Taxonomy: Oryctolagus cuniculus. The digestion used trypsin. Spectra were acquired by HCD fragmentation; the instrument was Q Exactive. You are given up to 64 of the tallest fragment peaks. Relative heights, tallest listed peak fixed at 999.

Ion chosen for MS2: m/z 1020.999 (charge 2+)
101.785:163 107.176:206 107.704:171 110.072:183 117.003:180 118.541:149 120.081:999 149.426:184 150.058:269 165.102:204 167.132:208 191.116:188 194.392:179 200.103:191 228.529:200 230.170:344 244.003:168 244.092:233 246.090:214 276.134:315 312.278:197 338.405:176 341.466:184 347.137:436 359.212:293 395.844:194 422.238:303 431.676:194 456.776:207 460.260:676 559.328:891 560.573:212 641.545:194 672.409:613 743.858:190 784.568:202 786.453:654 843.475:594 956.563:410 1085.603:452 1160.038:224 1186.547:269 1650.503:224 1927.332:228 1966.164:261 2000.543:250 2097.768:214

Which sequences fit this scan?
[TMT6plex]-ETVINGLENMGAAFQSM (high)

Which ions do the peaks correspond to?
imm(F): 120.081
y1: 150.058
internal GAA: 200.103
whole tag: 230.170
internal EN: 244.092
internal NM: 246.090
internal FQ: 276.134
y3-H2O: 347.137
b1: 359.212
b2: 460.260
b3: 559.328
b4: 672.409
b5: 786.453
b6: 843.475
b7: 956.563
b8: 1085.603

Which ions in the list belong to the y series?
y1.

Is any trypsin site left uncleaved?
There are none.